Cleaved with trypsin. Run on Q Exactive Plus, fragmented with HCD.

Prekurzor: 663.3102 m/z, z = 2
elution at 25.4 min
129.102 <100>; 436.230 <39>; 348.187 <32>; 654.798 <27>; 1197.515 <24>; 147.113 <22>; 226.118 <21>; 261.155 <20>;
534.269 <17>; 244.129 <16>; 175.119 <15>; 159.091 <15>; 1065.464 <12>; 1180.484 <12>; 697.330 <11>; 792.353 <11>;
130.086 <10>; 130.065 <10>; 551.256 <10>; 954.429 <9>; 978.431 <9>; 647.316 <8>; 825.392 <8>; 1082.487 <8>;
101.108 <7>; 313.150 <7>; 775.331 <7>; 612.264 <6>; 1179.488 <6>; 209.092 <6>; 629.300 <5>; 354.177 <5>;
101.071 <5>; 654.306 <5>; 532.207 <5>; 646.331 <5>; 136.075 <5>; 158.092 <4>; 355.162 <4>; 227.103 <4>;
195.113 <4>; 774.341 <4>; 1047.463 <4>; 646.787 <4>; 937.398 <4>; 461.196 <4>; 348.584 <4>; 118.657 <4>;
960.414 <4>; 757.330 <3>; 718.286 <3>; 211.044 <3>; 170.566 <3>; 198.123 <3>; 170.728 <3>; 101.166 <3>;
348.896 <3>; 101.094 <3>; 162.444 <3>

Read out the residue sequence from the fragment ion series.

From precursor m/z 663.3102 and charge 2+, the neutral mass comes to 1324.606 Da.

y ladder from the C-terminus, baseline water + proton = 19.018:
y1 147.113: +128.095 = K
y2 261.155: +114.042 = N
y3 348.187: +87.032 = S
y4 534.269: +186.082 = W
y5 697.330: +163.061 = Y
y6 825.392: +128.062 = Q
y7 954.429: +129.037 = E
y8 1082.487: +128.058 = Q
y9 1197.515: +115.028 = D
Spacing between the final y ion and MH+: 128.10 = K

In the b series, reading runs from the N-terminus and begins at a proton (1.007):
b2 244.129: +243.122 = a gap, perhaps D + K, or R + S
b 792.353: +548.224 = unidentified residues
b 978.431: +186.078 = W
b 1065.464: +87.033 = S
From the final b ion to the full peptide (MH+, water subtracted): 242.14 = a gap, perhaps E + L/I, or K + N

The matched sequence, KDQEQYWSNK, has a theoretical mass of 1324.605 Da.

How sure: very strong, 99%
Ions assigned: 129.102 y1-H2O; 348.187 y3; 654.798 parent-NH3++; 1197.515 y9; 147.113 y1; 226.118 b2-H2O; 261.155 y2; 534.269 y4; 244.129 b2; 159.091 imm. W; 1065.464 b8; 1180.484 y9-NH3; 697.330 y5; 792.353 b6; 130.086 y1-NH3; 954.429 y7; 978.431 b7; 825.392 y6; 1082.487 y8; 101.108 a1; 775.331 b6-NH3; 612.264 b5-NH3; 354.177 b3-H2O; 101.071 imm. Q; 654.306 parent-H2O++; 136.075 imm. Y; 355.162 b3-NH3; 227.103 b2-NH3; 774.341 b6-H2O; 937.398 y7-NH3; 960.414 b7-H2O